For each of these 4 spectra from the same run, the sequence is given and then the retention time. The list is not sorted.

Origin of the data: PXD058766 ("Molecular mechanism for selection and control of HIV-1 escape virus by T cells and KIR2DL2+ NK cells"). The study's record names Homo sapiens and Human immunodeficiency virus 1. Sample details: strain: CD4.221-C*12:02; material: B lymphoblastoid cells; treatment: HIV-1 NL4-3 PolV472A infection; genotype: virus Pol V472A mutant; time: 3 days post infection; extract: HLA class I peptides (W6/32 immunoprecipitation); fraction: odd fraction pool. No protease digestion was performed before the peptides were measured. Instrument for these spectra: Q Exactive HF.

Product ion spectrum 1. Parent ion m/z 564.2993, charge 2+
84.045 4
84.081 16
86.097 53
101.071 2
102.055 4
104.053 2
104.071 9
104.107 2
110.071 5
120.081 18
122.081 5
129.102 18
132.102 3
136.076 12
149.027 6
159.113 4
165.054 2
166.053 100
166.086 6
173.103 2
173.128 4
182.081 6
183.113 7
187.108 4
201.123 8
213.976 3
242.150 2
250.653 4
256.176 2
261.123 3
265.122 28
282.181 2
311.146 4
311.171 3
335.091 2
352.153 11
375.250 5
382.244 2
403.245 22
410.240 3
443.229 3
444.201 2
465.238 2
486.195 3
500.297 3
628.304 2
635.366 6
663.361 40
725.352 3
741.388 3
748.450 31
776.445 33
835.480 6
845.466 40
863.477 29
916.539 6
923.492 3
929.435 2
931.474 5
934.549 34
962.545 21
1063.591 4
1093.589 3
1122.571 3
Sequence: RVFPYISVM[Oxidation] - 0.99
Explained peaks:
y1	166.053
immonium L/I	86.097
b7-H2O	845.466
b5	663.361
a8	934.549
b6	776.445
a6	748.450
b7	863.477
y2	265.122
b3	403.245
b8	962.545
immonium F	120.081
immonium Y	136.076
y3	352.153
y2-CH4SO	201.123
a7	835.480
a5	635.366
a3	375.250
y1-CH4SO	102.055
int. SV	187.108
b4++	250.653
int. SV-CO	159.113
y6	725.352
b4	500.297
int. PY	261.123
y5	628.304
b2	256.176
immonium M	104.053
y4	465.238
Eluted at 60.3 min

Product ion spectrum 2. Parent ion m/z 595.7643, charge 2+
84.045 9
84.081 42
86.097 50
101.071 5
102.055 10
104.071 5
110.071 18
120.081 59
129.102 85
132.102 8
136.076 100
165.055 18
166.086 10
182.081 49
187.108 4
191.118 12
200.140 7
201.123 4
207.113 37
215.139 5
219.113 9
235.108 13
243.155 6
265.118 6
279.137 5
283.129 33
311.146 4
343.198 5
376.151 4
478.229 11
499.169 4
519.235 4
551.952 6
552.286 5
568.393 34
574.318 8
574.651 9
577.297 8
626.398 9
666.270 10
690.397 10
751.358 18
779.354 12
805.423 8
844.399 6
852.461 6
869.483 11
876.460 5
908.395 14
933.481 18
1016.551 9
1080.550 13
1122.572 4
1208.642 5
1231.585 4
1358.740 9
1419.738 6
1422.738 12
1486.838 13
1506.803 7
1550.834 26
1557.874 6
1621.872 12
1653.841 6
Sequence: FAYHM[Oxidation]IETY - 0.99
Explained peaks:
immonium Y	136.076
immonium F	120.081
immonium L/I	86.097
y1	182.081
y2	283.129
immonium H	110.071
a6	751.358
b7	908.395
a2	191.118
b6	779.354
b5	666.270
immonium E	102.055
b2	219.113
immonium E-H2O	84.045
b7-CH4SO	844.399
y2-H2O	265.118
b4	519.235
Probable co-eluting peptide: YAKDVKFGADARALM[Oxidation]L, charge 3, m/z 595.65; its peaks: y1 132.102, b2 235.108, y2 279.137, b4 478.229, b5 577.297, y6 690.397, y7 805.423, b7 852.461, y8 876.460, y9 933.481, y10 1080.550, y11 1208.642, y13 1422.738, b14 1506.803, y14 1550.834, y15 1621.872, b15 1653.841
Eluted at 49.6 min

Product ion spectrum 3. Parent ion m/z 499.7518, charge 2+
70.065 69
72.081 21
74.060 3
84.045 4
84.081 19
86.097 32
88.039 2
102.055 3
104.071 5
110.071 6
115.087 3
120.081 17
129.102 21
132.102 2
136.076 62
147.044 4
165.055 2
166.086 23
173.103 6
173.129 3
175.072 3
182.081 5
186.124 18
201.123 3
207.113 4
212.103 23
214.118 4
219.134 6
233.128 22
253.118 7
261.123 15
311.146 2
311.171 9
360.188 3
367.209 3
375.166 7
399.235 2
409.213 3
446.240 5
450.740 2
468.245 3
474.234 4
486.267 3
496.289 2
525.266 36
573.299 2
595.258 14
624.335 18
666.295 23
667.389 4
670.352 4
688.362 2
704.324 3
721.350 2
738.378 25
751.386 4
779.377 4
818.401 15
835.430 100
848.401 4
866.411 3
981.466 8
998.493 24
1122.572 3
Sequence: YPNVGKSSF - 0.99
Explained peaks:
y8	835.430
immonium P	70.065
immonium Y	136.076
y5	525.266
y7	738.378
precursor	998.493
y1	166.086
int. PN	212.103
a2	233.128
immonium V	72.081
immonium K-NH3	84.081
y6	624.335
int. GK	186.124
immonium F	120.081
y8-NH3	818.401
b2	261.123
int. PNV	311.171
y2	253.118
b3	375.166
a4	446.240
b4	474.234
int. NV	214.118
y4	468.245
int. SS	175.072
y8-H2O++	409.213
int. GKSS	360.188
y7-NH3	721.350
int. NVGK	399.235
int. PNVGK	496.289
Eluted at 43.0 min

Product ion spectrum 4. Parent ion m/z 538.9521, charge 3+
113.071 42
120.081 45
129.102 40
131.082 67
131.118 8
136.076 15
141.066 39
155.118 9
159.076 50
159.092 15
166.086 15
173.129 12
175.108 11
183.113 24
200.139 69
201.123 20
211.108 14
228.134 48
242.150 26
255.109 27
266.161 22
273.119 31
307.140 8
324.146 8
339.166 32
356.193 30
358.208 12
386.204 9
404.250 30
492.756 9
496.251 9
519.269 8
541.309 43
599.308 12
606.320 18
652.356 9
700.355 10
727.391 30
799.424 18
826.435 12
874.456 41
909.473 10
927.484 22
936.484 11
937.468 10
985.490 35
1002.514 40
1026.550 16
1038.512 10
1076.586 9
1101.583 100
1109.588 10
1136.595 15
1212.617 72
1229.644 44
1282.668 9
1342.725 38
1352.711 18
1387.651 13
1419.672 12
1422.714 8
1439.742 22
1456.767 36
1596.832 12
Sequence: GTNLQVQFWHKTVG - 0.99
Explained peaks:
y9	1101.583
y10-NH3	1212.617
int. NL-CO	200.139
a2	131.082
b2	159.076
int. NL	228.134
immonium F	120.081
y10	1229.644
y5	541.309
y7	874.456
y8	1002.514
b2-H2O	141.066
y11	1342.725
y12	1456.767
y8-NH3	985.490
b3	273.119
y4	404.250
y6	727.391
int. NLQ	356.193
b3-H2O	255.109
int. LQ	242.150
int. TV-H2O	183.113
int. HK	266.161
y12-NH3	1439.742
int. TV	201.123
y10-H2O++	606.320
immonium W	159.092
int. FWHK	599.308
a4	358.208
int. TV-CO	173.129
y2	175.108
b5-H2O	496.251
y8-H2O++	492.756
b4	386.204
int. WH	324.146
Eluted at 51.6 min